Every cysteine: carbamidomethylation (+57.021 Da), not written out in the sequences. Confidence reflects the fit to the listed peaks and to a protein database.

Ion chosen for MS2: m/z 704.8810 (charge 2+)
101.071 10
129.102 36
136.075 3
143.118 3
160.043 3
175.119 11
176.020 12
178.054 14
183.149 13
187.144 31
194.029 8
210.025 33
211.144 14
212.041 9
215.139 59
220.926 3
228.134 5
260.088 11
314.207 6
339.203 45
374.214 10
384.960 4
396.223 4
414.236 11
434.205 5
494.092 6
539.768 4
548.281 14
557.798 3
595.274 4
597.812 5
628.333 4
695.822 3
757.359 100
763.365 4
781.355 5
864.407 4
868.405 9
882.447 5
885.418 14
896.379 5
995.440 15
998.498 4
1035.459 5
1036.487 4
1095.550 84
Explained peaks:
| m/z | ion |
|---|---|
| 101.071 | Q immonium |
| 175.119 | y1 |
| 183.149 | PL-CO internal |
| 187.144 | a2 |
| 211.144 | PL internal |
| 215.139 | b2 |
| 314.207 | b3 |
| 339.203 | PLQ internal |
| 374.214 | y3 |
| 396.223 | LQPG internal |
| 434.205 | y8-H2O++ |
| 539.768 | y10-NH3++ |
| 548.281 | y10++ |
| 597.812 | y11++ |
| 757.359 | y7 |
| 885.418 | y8 |
| 998.498 | y9 |
| 1095.550 | y10 |
Call: TLVPLQPGNDAQR [very high]
Mods: none; Error: +0.3 ppm; Intensity explained: 65%; Cleavages seen: 7 of 12; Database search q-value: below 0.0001; Protein: non-specific serine/threonine protein kinase (ppkA, Q9I758); Measured neutral mass: 1407.747 Da; Order not shown by the fragments: T1-L2, P7-D10, A11-Q12

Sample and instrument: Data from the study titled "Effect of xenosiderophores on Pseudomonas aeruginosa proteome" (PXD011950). The sample originates from Pseudomonas aeruginosa PAO1. Sample details: strain: PAO1; material: cell lysate; medium: iron-starvation medium. Proteins were proteolysed with trypsin. Measured on Q Exactive.